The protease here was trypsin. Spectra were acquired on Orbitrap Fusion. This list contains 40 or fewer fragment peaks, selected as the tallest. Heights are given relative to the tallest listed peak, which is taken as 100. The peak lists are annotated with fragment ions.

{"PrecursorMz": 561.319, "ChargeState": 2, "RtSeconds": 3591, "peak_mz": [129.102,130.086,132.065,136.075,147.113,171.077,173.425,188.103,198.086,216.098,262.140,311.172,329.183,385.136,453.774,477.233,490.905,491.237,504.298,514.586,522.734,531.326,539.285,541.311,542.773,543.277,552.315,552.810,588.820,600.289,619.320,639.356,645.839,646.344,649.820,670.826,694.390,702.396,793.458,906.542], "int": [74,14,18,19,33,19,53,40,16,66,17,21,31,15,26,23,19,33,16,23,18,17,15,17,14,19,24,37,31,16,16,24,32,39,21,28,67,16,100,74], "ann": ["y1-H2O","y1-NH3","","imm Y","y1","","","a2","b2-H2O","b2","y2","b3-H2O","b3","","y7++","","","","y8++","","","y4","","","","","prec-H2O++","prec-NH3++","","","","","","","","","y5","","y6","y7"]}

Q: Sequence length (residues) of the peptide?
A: 9 residues long.

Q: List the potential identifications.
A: NTLVYRLDK, probability 0.99

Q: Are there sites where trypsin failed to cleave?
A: Yes; the enzyme missed 1, after R6.

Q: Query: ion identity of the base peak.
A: m/z 793.458: y6, the last 6 residues (VYRLDK), charge 1+.

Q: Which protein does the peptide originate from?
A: Carbohydrate diacid regulator (ABID13_000391, A0A3E2V2S2, Enterocloster citroniae), residues 318 to 326; it is shared, with other genes numbering 2.